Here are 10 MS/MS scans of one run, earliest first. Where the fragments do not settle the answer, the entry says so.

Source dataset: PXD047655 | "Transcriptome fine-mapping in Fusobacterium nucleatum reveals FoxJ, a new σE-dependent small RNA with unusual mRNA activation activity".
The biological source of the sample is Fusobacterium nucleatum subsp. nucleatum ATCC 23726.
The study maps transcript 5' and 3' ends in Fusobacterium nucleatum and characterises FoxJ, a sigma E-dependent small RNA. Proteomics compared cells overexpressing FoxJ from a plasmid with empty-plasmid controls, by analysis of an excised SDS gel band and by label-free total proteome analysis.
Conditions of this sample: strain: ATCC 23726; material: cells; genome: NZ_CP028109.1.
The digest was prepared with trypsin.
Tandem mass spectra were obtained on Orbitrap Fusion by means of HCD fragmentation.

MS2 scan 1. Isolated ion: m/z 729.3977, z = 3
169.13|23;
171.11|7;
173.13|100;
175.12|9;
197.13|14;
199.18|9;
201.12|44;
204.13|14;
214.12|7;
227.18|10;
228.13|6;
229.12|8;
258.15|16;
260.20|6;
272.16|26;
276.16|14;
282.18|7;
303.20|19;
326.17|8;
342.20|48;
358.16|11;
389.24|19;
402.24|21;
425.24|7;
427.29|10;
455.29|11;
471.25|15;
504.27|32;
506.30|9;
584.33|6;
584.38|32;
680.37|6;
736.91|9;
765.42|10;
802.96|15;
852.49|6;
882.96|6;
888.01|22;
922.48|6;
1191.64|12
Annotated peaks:
m/z 342.20: b3
m/z 201.12: a2
m/z 455.29: b4
m/z 427.29: a4
m/z 175.12: y1
m/z 229.12: b2
m/z 584.33: b5
Peptide: DILIQ[+0.9840]EDGISRILGDKFPR [possible]

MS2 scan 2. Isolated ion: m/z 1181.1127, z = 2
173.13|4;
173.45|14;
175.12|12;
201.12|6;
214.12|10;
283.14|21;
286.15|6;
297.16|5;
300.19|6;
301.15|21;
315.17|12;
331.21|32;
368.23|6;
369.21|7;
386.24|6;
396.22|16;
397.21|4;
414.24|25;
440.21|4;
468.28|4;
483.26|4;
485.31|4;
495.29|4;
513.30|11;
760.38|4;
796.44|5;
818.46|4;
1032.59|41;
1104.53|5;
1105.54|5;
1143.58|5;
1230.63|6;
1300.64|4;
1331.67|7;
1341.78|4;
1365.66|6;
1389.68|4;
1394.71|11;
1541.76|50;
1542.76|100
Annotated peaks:
m/z 414.24: b5
m/z 283.14: b4-H2O
m/z 301.15: b4
m/z 396.22: b5-H2O
m/z 175.12: y1
m/z 386.24: a5
m/z 300.19: internal VIS
m/z 286.15: y2-NH3
m/z 440.21: internal DNPI
m/z 483.26: b6-H2O
Peptide: GSGVISVDGKM[+15.9949]VDNPIIMRAQR picked at isotope +2 [unlikely] / GSGVISVDGKMVDNPIIM[+15.9949]RAQR picked at isotope +2 [unlikely] / GSGVISVDGKM[+15.9949]VDNPIIMRAQ[+0.9840]R picked at isotope +1 [unlikely]

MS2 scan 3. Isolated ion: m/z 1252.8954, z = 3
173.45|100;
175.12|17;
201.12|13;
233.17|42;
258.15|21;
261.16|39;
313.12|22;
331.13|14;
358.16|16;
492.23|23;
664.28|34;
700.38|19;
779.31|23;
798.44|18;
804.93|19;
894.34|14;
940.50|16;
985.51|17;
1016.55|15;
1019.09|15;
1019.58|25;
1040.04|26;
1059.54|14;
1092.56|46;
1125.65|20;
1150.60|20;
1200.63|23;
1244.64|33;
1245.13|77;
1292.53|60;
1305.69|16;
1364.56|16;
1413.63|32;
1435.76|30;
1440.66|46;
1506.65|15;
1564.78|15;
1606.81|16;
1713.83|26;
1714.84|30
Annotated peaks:
m/z 233.17: a2
m/z 261.16: b2
m/z 664.28: y6
m/z 492.23: y4
m/z 779.31: y7
m/z 258.15: y2-H2O
m/z 1506.65: y14
m/z 894.34: y8
Peptide: IFASNGAVGIYSSGGTIDGSHAAN[+0.9840]GVDIEVDDGDSEEK picked at isotope +2 [unlikely] / IFASN[+0.9840]GAVGIYSSGGTIDGSHAANGVDIEVDDGDSEEK picked at isotope +2 [unlikely]

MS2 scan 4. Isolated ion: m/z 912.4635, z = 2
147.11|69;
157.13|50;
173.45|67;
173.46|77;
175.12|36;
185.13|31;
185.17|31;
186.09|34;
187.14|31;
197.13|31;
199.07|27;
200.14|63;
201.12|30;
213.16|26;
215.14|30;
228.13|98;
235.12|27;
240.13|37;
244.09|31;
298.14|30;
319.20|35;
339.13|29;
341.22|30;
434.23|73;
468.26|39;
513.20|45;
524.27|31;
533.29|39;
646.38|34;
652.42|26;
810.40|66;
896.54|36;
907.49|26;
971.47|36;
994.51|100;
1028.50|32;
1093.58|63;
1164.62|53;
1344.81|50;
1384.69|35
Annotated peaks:
m/z 994.51: y9
m/z 434.23: y4
m/z 147.11: y1
m/z 200.14: y2-H2O
m/z 1164.62: y11
m/z 513.20: b5-H2O
m/z 533.29: y5
m/z 319.20: y3
m/z 646.38: y6
m/z 201.12: y2-NH3
m/z 199.07: b2-H2O
m/z 907.49: y8
Peptide: ESANEKAVSNFLVDTAK picked at isotope +1 [confident]

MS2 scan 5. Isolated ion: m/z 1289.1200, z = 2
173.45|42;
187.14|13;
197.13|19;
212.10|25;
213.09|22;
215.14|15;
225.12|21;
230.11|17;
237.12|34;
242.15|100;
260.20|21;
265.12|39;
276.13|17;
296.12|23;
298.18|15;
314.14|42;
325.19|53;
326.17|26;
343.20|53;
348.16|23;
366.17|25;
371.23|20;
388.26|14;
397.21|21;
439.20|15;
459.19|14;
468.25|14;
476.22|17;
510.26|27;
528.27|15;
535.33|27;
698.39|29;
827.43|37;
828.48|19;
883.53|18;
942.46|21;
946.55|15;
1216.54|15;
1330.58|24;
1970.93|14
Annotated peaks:
m/z 242.15: b2
m/z 343.20: b3
m/z 325.19: b3-H2O
m/z 314.14: internal TPD
m/z 265.12: internal TY
m/z 827.43: y6
m/z 237.12: internal TY-CO
m/z 698.39: y5
m/z 535.33: y4
m/z 326.17: b3-NH3
m/z 366.17: internal TYT
m/z 212.10: internal QT-H2O
m/z 1330.58: y10
m/z 348.16: internal TYT-H2O
m/z 296.12: internal TPD-H2O
m/z 213.09: internal PD
m/z 225.12: b2-NH3
m/z 942.46: y7
m/z 260.20: y2
m/z 371.23: y3-NH3
m/z 197.13: internal TL-H2O
m/z 276.13: internal FQ
m/z 230.11: internal QT
m/z 215.14: internal TL
m/z 1216.54: y9
m/z 528.27: internal PDTLT
m/z 439.20: internal YFQ
m/z 388.26: y3
m/z 1970.93: y16
m/z 187.14: internal TL-CO
Peptide: IQTYTPDTLTLNC[+57.0215]NN[+0.9840]EYFQIK [confident]

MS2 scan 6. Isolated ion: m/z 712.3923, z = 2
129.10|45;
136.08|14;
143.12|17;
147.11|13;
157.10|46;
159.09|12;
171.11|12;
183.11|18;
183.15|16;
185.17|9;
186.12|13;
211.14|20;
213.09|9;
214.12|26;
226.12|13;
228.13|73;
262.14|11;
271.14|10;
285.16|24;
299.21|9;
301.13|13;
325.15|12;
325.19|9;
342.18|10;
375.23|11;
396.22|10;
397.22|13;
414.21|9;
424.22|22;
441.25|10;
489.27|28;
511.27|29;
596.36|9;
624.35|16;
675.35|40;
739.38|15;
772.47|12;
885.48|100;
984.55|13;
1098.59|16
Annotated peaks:
m/z 129.10: y1-H2O
m/z 183.11: b2-H2O
m/z 739.38: y6
m/z 147.11: y1
m/z 441.25: b8-NH3^2
Peptide: SIKNNKVNHNQK [unlikely] / LNPQTFFITDVK picked at isotope +1 [unlikely]

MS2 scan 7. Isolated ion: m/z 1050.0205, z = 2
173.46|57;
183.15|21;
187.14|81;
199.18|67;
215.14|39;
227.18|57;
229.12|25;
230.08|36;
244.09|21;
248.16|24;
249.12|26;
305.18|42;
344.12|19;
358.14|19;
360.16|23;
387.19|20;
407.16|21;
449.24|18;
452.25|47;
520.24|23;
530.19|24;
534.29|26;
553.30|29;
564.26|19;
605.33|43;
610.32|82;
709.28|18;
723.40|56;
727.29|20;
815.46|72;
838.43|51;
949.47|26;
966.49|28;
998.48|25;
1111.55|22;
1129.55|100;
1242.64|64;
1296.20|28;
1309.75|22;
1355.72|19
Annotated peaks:
m/z 1129.55: y10
m/z 610.32: y6
m/z 187.14: a2
m/z 199.18: internal II-CO
m/z 1242.64: y11
m/z 227.18: internal II
m/z 723.40: y7
m/z 838.43: y8
m/z 452.25: y4
m/z 305.18: y3
m/z 215.14: b2
m/z 230.08: internal N[+0.9840]N
m/z 553.30: y5
m/z 966.49: y9
m/z 249.12: internal TF
m/z 949.47: y9-NH3
m/z 229.12: internal DI
m/z 248.16: y2
m/z 520.24: internal IYQD
m/z 1111.55: y10-H2O
m/z 407.16: internal YQD
m/z 244.09: internal QD
m/z 727.29: b7-NH3
m/z 387.19: b4
m/z 358.14: internal N[+0.9840]NQ
m/z 1355.72: y12
Peptide: TLGN[+0.9840]NQDIIYQDLGTFGTK [probable] / TLGNN[+0.9840]QDIIYQDLGTFGTK [unlikely]

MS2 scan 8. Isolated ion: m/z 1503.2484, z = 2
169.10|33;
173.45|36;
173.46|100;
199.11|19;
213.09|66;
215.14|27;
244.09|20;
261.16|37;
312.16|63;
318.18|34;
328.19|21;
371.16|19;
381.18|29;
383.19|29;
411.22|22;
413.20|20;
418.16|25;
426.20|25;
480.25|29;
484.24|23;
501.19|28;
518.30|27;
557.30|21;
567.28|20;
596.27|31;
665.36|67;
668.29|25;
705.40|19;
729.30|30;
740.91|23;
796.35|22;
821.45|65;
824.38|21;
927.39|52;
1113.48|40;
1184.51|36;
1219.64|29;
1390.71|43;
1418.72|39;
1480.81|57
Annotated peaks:
m/z 665.36: y6
m/z 821.45: y8
m/z 1390.71: y14
m/z 261.16: y2
m/z 318.18: y3
m/z 729.30: b7-H2O
m/z 1219.64: y12
m/z 501.19: b5-H2O
m/z 518.30: y5
m/z 418.16: b4
m/z 484.24: internal PGSEI
m/z 371.16: internal PGSE
Peptide: DSNTTLDLAPGSEITVGNNNAVGVFSLGNK picked at isotope +1 [probable]

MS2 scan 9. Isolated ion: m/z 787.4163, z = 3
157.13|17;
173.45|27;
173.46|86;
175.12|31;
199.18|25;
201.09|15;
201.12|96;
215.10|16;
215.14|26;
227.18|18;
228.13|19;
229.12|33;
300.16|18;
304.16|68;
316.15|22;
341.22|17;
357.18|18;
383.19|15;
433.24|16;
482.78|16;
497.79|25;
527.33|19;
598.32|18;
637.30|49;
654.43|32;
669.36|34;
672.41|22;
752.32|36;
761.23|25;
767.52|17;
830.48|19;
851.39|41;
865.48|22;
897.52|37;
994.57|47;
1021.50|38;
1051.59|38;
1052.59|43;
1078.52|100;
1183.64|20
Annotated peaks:
m/z 1078.52: y10
m/z 304.16: y2
m/z 637.30: y5
m/z 851.39: y7
m/z 1021.50: y9
m/z 752.32: y6
m/z 669.36: b7
m/z 175.12: y1
m/z 316.15: internal TVD
m/z 865.48: b9-H2O
m/z 228.13: internal LGG
m/z 357.18: internal DALG
m/z 300.16: internal ADI
m/z 598.32: b6
m/z 341.22: internal LGGI
Peptide: QADIVAALTVDALGGIVDAFDER picked at isotope +1 [probable]

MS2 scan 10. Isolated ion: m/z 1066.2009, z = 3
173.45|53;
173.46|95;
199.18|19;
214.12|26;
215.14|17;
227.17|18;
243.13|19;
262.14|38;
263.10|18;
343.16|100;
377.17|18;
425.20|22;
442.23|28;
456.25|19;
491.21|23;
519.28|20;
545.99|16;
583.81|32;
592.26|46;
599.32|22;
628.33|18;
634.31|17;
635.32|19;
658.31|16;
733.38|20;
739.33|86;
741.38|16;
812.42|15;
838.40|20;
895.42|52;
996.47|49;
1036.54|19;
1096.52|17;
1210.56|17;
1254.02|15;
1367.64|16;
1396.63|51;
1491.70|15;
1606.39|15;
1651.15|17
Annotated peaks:
m/z 343.16: b3
m/z 739.33: y6
m/z 895.42: y8
m/z 1396.63: y13
m/z 996.47: y9
m/z 592.26: y5
m/z 262.14: y2
m/z 442.23: b4
m/z 214.12: b2
m/z 491.21: y4
m/z 425.20: b4-NH3
m/z 838.40: y7
m/z 456.25: internal NEVI
m/z 377.17: y3
m/z 1210.56: y11
m/z 215.14: internal TL
m/z 741.38: b7
m/z 1491.70: y14-H2O
m/z 812.42: b8
Peptide: VNEVIDAATLTGAIM[+15.9949]VALGEDVTGVFTNDDK picked at isotope +2 [confident]